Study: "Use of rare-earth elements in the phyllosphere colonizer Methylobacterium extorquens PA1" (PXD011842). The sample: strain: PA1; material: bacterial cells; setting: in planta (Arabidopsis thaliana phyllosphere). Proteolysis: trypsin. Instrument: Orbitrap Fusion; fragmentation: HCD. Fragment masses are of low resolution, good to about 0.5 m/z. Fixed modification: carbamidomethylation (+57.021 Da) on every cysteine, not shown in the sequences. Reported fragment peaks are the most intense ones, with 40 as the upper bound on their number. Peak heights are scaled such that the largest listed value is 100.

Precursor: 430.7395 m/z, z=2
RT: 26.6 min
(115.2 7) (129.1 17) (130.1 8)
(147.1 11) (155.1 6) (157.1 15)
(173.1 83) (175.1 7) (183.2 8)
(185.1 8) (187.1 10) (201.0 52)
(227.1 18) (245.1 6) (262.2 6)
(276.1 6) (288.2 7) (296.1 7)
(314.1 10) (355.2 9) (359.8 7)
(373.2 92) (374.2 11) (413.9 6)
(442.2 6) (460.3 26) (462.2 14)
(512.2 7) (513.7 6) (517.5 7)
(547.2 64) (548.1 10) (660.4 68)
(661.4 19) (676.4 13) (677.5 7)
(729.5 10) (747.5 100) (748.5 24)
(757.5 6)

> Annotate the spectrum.
129.1 (y(1)-H2O) | 147.1 (y(1)) | 173.1 (a(2)) | 183.2 (b(2)-H2O) | 201.0 (b(2)) | 276.1 (y(2)) | 296.1 (b(3)-H2O) | 314.1 (b(3)) | 355.2 (y(3)-H2O) | 373.2 (y(3)) | 374.2 (y(3) 13C) | 442.2 (y(4)-H2O) | 460.3 (y(4)) | 547.2 (y(5)) | 548.1 (y(5) 13C) | 660.4 (y(6)) | 661.4 (y(6) 13C) | 729.5 (y(7)-H2O) | 747.5 (y(7)) | 748.5 (y(7) 13C)

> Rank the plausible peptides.
ISISSPEK, almost certain, 99%

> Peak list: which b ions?
b2 and b3.